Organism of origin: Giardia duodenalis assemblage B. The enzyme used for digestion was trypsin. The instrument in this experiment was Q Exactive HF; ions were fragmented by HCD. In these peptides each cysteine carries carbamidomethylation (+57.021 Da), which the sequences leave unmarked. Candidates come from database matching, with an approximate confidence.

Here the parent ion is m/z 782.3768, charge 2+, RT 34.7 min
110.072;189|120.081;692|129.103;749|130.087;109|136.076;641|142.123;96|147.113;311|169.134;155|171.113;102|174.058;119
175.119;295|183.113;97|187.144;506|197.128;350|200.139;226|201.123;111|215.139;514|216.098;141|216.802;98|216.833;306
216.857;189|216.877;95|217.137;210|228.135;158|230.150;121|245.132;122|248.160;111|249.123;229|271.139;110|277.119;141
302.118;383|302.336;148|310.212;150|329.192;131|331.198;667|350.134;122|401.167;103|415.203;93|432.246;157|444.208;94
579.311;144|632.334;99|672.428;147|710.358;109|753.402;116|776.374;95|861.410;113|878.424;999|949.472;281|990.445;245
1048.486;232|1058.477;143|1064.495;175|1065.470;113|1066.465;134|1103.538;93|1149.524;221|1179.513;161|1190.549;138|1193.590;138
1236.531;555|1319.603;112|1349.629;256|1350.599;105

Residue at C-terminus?
Lysine [K].

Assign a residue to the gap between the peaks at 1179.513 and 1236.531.
The two peaks differ by 57.018; this matches glycine (G), residue mass 57.021.

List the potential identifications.
LTLGDDAPSDFTPSK (confidence 0.99)

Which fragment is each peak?
120.081 (immonium F); 129.103 (y1-H2O); 130.087 (y1-NH3); 147.113 (y1); 171.113 (internal-LG); 187.144 (a2); 197.128 (b2-H2O); 215.139 (b2); 249.123 (internal-FT); 310.212 (b3-H2O); 331.198 (y3); 350.134 (internal-SDF); 401.167 (internal-LGDD); 432.246 (y4); 579.311 (y5); 861.410 (y8-NH3); 878.424 (y8); 949.472 (y9); 1064.495 (y10); 1179.513 (y11); 1236.531 (y12); 1349.629 (y13)